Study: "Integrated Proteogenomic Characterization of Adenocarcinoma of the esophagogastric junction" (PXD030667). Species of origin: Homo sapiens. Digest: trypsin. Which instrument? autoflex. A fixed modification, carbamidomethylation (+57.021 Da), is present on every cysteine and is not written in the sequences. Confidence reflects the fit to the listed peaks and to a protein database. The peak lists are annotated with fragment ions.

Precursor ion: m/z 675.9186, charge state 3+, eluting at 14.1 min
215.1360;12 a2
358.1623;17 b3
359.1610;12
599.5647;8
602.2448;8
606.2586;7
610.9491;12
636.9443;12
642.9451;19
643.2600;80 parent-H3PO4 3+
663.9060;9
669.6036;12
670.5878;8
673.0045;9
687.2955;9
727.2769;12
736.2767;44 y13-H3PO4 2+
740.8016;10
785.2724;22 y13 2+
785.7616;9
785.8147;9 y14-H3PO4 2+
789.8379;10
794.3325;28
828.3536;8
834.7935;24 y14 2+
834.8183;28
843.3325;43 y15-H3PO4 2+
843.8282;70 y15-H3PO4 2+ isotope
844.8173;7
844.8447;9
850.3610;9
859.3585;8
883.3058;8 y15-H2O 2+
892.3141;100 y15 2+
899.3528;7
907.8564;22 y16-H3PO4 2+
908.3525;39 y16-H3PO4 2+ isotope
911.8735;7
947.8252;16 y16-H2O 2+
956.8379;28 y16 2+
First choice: IEDVGS[Phospho]DEEDDS[Phospho]GKDKK (90%)
Chemical formula: C74H122N20O42P2
Mass error: -7.9 ppm
Bond coverage: 4 of 16
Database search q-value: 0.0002